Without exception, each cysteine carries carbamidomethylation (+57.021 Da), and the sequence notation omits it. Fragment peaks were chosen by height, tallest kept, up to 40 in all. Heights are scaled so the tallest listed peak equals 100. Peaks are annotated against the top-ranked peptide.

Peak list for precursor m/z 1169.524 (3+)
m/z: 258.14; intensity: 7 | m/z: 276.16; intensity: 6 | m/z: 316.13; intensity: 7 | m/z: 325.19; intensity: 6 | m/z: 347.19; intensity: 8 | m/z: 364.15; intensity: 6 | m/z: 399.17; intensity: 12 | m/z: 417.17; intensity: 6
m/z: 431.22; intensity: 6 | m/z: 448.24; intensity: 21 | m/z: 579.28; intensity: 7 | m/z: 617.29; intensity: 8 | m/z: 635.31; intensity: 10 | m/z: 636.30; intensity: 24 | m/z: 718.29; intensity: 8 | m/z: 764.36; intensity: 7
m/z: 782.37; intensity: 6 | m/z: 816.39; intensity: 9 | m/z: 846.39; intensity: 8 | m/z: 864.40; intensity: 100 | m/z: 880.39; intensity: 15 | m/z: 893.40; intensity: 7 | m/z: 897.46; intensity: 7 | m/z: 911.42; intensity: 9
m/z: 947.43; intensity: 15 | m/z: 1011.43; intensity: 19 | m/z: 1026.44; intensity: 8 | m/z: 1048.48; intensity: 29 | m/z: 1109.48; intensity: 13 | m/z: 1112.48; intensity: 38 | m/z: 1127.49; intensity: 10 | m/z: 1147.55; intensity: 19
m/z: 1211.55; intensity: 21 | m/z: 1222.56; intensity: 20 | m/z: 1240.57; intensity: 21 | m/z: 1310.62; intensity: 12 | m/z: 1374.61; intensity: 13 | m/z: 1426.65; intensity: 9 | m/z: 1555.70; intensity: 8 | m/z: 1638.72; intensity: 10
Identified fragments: 258.14 y2-H2O | 276.16 y2 | 316.13 internal-WE | 325.19 b4-H2O | 347.19 y3 | 364.15 internal-TDF | 431.22 y4-NH3 | 448.24 y4 | 579.28 y5 | 617.29 b6-H2O | 635.31 b6 | 636.30 y6 | 764.36 b7-H2O | 782.37 b7 | 846.39 y8-H2O | 864.40 y8 | 893.40 b8-H2O | 911.42 b8 | 947.43 y9-CH4SO | 1011.43 y9 | 1026.44 b9 | 1048.48 y10-CH4SO | 1109.48 b10-H2O | 1112.48 y10 | 1127.49 b10 | 1147.55 y11-CH4SO | 1211.55 y11 | 1222.56 b11-H2O | 1240.57 b11 | 1310.62 y12-CH4SO | 1374.61 y12 | 1426.65 b12 | 1555.70 b13 | 1638.72 b14-H2O
Proposed peptide: LGATYEFEDTLWETLTDFYVTM(+15.99)PMGMTAEK, very likely
Chemical formula: C158H232N32O52S3
Calculated mass: 3505.5655 Da
Cleavages seen: 18 of 29
Source protein: Acetyl-CoA C-acetyltransferase (M513_10372, A0A085NEL3)
Position in protein: 138-167
Protein's organism: Trichuris suis
Precursor neutral mass: 3505.550 Da

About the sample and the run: Derived from Trichuris suis. The proteins were cleaved with trypsin. The instrument was Q Exactive.